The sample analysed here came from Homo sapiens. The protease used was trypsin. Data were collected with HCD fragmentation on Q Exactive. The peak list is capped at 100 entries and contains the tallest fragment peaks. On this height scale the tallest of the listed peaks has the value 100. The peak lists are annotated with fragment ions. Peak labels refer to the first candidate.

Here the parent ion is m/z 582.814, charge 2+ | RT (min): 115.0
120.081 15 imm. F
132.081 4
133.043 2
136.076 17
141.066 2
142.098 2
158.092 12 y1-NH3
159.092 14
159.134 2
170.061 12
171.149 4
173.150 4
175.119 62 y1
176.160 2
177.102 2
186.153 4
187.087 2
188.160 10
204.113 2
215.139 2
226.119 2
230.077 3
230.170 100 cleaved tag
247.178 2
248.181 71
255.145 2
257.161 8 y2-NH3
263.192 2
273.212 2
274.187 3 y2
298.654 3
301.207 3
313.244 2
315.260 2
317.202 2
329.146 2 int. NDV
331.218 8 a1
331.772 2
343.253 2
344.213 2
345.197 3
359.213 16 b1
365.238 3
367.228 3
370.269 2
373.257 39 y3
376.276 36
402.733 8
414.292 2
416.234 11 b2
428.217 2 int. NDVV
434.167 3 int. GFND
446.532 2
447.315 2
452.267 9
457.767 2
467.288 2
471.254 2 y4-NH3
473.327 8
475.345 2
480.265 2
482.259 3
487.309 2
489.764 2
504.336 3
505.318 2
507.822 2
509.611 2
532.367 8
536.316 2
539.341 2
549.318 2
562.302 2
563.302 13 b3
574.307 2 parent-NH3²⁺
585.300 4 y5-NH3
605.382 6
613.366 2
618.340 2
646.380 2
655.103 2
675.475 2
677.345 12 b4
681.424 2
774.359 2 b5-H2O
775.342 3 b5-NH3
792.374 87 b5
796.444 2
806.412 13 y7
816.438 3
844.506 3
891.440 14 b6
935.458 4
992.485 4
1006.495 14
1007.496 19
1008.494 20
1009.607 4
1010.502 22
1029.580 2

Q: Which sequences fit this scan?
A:
  [TMT6plex]-EGFNDVVR: 99%

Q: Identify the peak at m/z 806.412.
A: The peak at m/z 806.412 belongs to y7, i.e. the last 7 residues (GFNDVVR), charge 1+.

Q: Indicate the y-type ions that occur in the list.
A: y1, y2, y3 and y7.

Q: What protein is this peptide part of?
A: Glutamyl-tRNA(Gln) amidotransferase subunit A, mitochondrial (QRSL1, Q9H0R6), residues 367 to 374.

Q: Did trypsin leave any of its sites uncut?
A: Count: 0.